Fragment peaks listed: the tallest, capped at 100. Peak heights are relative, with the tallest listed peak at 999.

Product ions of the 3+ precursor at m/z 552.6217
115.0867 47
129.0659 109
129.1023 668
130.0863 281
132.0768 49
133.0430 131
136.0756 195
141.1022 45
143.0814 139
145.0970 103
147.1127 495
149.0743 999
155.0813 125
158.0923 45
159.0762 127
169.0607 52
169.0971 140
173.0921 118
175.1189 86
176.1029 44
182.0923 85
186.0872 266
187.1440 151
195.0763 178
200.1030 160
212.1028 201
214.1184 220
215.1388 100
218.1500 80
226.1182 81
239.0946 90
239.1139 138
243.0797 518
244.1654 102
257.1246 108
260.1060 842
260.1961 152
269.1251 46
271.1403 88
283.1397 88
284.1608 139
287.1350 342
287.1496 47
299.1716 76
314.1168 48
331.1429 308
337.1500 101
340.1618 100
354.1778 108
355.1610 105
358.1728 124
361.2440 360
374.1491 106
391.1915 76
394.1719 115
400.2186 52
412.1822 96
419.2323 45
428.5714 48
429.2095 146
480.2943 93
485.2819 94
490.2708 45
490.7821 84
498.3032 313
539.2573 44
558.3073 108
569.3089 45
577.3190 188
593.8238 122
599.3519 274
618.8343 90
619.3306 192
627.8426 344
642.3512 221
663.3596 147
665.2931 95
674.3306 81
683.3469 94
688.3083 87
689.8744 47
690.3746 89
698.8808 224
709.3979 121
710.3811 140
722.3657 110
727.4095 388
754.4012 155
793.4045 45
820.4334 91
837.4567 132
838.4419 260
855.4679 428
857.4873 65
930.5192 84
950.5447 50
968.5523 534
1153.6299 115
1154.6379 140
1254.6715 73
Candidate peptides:
1) MQAATGQLQQTHTLK	99%
PTMs: none | Theoretical neutral mass: 1654.8461 Da | Precursor mass error: -1.7 ppm | Intensity explained: 66% | Bonds covered: 12 of 14 | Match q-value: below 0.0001 | Protein match: Large ribosomal subunit protein uL29 (rpmC, B6EPT3) | Location: 30-44 | Precursor neutral mass: 1654.843 Da | Residues the ladder does not order: M1-Q2, G6-Q7
Assignments: 115.0867 (int(AA-CO)), 129.1023 (y1-H2O), 130.0863 (y1-NH3), 143.0814 (int(AA)), 145.0970 (int(AT-CO)), 147.1127 (y1), 155.0813 (int(AT-H2O)), 158.0923 (int(GQ-CO)), 159.0762 (int(TG)), 173.0921 (int(AT)), 186.0872 (int(GQ)), 187.1440 (int(TL-CO)), 200.1030 (int(QA)), 215.1388 (int(TL)), 239.1139 (int(TH)), 243.0797 (b2-NH3), 257.1246 (int(QQ)), 260.1060 (b2), 260.1961 (y2), 269.1251 (int(TGQ-H2O)), 271.1403 (int(QAA)), 287.1350 (int(TGQ)), 299.1716 (int(GQL)), 314.1168 (b3-NH3), 331.1429 (b3), 340.1618 (int(THT)), 358.1728 (int(QQT)), 361.2440 (y3), 400.2186 (int(TGQL)), 419.2323 (y7-H2O^2+), 480.2943 (y4-H2O), 498.3032 (y4), 577.3190 (y10^2+), 599.3519 (y5), 618.8343 (y11-H2O^2+), 619.3306 (y11-NH3^2+), 627.8426 (y11^2+), 663.3596 (y12^2+), 688.3083 (b7), 689.8744 (y13-H2O^2+), 698.8808 (y13^2+), 709.3979 (y6-H2O), 710.3811 (y6-NH3), 727.4095 (y6), 754.4012 (y14-NH3^2+), 837.4567 (y7-H2O), 838.4419 (y7-NH3), 855.4679 (y7), 950.5447 (y8-H2O), 968.5523 (y8), 1153.6299 (y10), 1154.6379 (y10 isotope), 1254.6715 (y11)

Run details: The sample was taken from Aliivibrio salmonicida LFI1238. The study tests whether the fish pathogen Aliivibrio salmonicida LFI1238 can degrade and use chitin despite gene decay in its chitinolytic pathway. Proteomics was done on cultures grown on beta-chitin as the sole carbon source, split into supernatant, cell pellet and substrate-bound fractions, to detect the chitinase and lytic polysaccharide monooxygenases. Conditions of this sample: strain: LFI1238; medium: minimal medium with 1% beta-chitin as sole carbon source; time: mid-exponential phase. The protein sample was treated with trypsin for digestion. The fragmentation method was HCD, and the measurements were made on Q Exactive.